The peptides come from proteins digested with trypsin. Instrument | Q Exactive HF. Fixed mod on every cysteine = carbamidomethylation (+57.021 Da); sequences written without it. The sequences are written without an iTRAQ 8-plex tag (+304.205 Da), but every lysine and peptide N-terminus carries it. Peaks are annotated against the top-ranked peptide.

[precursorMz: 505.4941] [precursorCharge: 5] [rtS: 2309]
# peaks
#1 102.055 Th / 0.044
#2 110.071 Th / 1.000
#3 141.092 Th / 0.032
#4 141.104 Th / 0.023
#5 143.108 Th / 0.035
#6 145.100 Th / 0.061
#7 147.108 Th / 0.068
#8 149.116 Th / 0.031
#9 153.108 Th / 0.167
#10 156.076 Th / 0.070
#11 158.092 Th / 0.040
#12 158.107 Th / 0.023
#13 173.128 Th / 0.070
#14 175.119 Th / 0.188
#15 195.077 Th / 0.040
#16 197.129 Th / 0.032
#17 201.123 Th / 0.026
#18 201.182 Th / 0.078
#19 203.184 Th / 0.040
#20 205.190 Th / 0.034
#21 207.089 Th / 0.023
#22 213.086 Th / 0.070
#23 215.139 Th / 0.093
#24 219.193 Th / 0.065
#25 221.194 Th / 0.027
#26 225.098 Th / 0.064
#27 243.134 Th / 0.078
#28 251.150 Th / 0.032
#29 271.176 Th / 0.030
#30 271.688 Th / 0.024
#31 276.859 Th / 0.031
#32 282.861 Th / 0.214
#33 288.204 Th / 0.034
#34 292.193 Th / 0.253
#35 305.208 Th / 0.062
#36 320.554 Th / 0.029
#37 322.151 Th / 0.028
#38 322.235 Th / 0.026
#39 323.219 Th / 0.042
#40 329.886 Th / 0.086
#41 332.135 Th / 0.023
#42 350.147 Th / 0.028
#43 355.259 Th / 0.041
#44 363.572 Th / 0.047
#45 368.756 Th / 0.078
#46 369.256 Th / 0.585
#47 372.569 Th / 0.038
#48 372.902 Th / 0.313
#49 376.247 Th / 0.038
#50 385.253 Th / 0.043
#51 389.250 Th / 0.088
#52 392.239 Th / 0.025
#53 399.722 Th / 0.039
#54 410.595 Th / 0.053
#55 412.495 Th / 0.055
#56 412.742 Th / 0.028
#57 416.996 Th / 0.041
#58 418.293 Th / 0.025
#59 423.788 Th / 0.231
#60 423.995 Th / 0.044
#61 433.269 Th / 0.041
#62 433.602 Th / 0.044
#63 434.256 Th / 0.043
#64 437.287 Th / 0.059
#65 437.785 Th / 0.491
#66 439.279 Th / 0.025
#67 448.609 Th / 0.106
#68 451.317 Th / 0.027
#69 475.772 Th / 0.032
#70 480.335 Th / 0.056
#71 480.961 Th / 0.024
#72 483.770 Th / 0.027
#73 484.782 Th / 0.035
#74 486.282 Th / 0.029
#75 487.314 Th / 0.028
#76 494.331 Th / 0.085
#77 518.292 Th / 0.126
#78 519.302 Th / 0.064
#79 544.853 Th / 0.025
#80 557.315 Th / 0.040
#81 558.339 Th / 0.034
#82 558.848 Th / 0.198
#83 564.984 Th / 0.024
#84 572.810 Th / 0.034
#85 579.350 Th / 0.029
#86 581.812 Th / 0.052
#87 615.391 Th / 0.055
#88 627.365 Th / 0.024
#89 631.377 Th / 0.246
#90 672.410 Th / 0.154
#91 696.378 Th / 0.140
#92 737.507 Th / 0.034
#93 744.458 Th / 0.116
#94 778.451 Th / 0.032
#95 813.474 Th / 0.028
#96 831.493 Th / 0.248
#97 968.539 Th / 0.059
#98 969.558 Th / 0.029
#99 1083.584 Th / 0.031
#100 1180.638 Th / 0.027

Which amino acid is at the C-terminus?
R, arginine.

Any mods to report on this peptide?
The answer is no.

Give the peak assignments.
175.119 -> y_1 +R, 288.204 -> y_2 +L, 389.250 -> y_3 +T, 518.292 -> y_4 +E, 631.377 -> y_5 +I, 744.458 -> y_6 +I, 831.493 -> y_7 +S, 968.539 -> y_8 +H, 484.782 -> y_8²⁺, 1083.584 -> y_9 +D, 1180.638 -> y_10 +P, 737.507 -> b_1 +K, 369.256 -> b_1²⁺, 437.785 -> b_2²⁺ +H, 292.193 -> b_2³⁺, 494.331 -> b_3²⁺ +L, 329.886 -> b_3³⁺, 558.848 -> b_4²⁺ +E, 372.902 -> b_4³⁺, 615.391 -> b_5²⁺ +I, 410.595 -> b_5³⁺, 672.410 -> b_6²⁺ +N, 448.609 -> b_6³⁺, 480.961 -> b_7³⁺ +P, 778.451 -> b_8²⁺ +D, 519.302 -> b_8³⁺, 564.984 -> b_9³⁺ +H, 158.092 -> y_1-NH3, 271.176 -> y_2-NH3, 813.474 -> y_7-H2O, 475.772 -> y_8-H2O²⁺, 581.812 -> y_10-H2O²⁺, 173.128 -> int. SI-CO, 197.129 -> int. TL-H2O, 201.123 -> int. SI, 213.086 -> int. PD, 215.139 -> int. TL, 225.098 -> int. HS, 243.134 -> int. LE, 251.150 -> int. HL, 102.055 -> immonium E, 110.071 -> immonium H, 305.208 -> tag ion

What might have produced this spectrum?
KHLEINPDHSIIETLR 99%